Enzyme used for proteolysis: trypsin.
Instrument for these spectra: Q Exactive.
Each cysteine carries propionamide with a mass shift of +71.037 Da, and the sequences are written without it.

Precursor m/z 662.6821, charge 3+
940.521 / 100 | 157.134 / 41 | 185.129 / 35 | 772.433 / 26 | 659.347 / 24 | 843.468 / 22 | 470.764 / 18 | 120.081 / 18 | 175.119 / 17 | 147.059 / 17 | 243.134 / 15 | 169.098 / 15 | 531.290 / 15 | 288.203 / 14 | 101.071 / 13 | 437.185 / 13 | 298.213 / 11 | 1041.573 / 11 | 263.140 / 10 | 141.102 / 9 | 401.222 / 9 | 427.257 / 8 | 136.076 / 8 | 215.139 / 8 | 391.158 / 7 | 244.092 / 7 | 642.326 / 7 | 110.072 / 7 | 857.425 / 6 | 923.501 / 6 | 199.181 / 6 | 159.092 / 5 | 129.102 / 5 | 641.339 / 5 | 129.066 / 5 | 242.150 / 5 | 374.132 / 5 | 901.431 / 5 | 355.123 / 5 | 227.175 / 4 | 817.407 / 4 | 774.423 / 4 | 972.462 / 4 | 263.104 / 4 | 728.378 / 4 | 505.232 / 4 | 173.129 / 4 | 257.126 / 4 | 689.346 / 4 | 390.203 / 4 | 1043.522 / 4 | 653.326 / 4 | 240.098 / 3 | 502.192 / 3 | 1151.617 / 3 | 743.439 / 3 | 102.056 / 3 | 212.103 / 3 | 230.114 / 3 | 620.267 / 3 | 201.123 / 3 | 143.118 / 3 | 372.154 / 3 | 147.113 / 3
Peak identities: 175.119 [y1+]; 288.203 [y2+]; 531.290 [y4+]; 659.347 [y5+]; 772.433 [y6+]; 843.468 [y7+]; 940.521 [y8+]; 470.764 [y8++]; 1041.573 [y9+]; 185.129 [b2+]; 298.213 [b3+]; 427.257 [b4+]; 689.346 [b6+]; 817.407 [b7+]; 641.339 [y5-H2O+]; 642.326 [y5-NH3+]; 923.501 [y8-NH3+]; 1151.617 [y10-H2O+]; 157.134 [a2+]; 141.102 [internal PA-CO]; 169.098 [internal PA]; 199.181 [internal LL-CO]; 212.103 [internal QT-H2O]; 215.139 [internal LE-CO]; 227.175 [internal LL]; 230.114 [internal QT]; 242.150 [internal LQ]; 243.134 [internal LE]; 244.092 [internal DQ]; 257.126 [internal QQ]; 263.104 [internal FD]; 372.154 [internal DQQ]; 390.203 [internal LEF]; 391.158 [internal FDQ]; 505.232 [internal LEFD]; 653.326 [internal PALQNE]; 101.071 [imm Q]; 102.056 [imm E]; 120.081 [imm F]
Plausible peptides:
- ALLEFDQQTPALQNEIR | high
Modifications: none
Bonds covered: 13 of 16